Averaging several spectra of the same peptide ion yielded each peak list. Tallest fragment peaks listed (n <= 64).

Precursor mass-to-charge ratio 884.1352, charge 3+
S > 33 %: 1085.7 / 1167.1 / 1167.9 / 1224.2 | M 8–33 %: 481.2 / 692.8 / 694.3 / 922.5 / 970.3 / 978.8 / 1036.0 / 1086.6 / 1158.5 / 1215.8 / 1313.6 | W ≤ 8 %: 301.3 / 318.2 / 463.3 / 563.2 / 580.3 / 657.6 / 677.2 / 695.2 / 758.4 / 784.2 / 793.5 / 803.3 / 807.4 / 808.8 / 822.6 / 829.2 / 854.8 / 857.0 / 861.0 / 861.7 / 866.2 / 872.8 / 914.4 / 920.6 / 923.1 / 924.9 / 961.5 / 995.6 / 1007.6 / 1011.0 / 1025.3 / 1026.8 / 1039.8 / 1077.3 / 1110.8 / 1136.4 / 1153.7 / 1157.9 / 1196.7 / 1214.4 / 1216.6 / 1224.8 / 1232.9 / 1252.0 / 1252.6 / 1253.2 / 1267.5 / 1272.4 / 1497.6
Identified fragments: 318.2 is y3; 481.2 is y4; 580.3 is y5; 694.3 is y6; 807.4 is y7; 1153.7 is y10; 1313.6 is b12; 657.6 is b12++; 692.8 is b13++; 922.5 is b17++; 978.8 is b18++; 1036.0 is b19++; 1085.7 is b20++; 1167.1 is b21++; 1224.2 is b22++; 1252.6 is b23++; 563.2 is y5-NH3; 970.3 is b18-H2O++; 1158.5 is b21-H2O++ or b21-NH3++; 695.2 is y6 M+1
Suggested sequence: LLVYSAHDTTLVALQM(ox)ALNVYNGK
Confidence in the match: confident
Mods: oxidation on M16
Monoisotopic mass: 2649.3836 Da
Matched intensity: 64%
Protein: Lysosomal acid phosphatase (Acp2, P20611)
Location: 280-303
Order not fixed by the main ion series: L1-V12, Q15-A17

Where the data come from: The sample was obtained from Rattus norvegicus. The fragments were produced by CID. Fragment m/z values are accurate only to about 0.5.